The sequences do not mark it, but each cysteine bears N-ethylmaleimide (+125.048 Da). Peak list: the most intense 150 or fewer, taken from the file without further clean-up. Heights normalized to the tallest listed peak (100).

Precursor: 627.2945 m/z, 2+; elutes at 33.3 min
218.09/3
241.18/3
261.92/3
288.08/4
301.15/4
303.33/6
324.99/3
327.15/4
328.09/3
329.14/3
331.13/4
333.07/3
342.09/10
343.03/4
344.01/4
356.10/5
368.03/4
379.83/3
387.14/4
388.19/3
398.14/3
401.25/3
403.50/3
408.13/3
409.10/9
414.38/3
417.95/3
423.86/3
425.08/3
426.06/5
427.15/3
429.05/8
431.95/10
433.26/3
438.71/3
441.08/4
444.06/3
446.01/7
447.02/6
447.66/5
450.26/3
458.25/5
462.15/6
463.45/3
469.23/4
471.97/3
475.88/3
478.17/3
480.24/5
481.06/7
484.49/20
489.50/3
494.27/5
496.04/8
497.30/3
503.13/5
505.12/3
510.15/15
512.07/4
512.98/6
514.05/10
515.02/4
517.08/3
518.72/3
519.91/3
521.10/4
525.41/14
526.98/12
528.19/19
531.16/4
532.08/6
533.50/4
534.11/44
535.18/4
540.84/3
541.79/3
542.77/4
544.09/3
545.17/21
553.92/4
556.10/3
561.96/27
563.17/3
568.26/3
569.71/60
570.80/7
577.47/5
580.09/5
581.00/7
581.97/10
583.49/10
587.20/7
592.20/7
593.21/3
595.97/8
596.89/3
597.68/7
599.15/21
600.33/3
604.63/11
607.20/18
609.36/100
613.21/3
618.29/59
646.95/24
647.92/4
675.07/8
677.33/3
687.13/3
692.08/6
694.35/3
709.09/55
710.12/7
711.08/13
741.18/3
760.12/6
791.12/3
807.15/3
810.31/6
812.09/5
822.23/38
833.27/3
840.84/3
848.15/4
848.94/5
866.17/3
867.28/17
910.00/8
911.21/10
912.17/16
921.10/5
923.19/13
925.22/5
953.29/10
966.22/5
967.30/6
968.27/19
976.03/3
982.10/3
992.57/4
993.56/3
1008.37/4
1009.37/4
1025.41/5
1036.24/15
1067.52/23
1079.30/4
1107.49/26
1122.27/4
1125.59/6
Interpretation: VSNMLFDENGK
P(correct): 99%
Modified residues: none | Precursor error: -1.1 ppm | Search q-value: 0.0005
Fragment assignments: [(618.29, "precursor-H2O++"), (709.09, "y6"), (534.11, "y9++"), (822.23, "y7"), (561.96, "y5"), (1107.49, "b10"), (1067.52, "y9"), (545.17, "b5"), (528.19, "b5-NH3"), (431.95, "b4"), (953.29, "y8"), (675.07, "b6-NH3"), (710.12, "y6 M+1")]

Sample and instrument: Protein digestion was performed with trypsin. Recorded with CID fragmentation (instrument: Orbitrap Fusion Lumos). Low-resolution MS/MS; allow 0.5 m/z on fragment masses.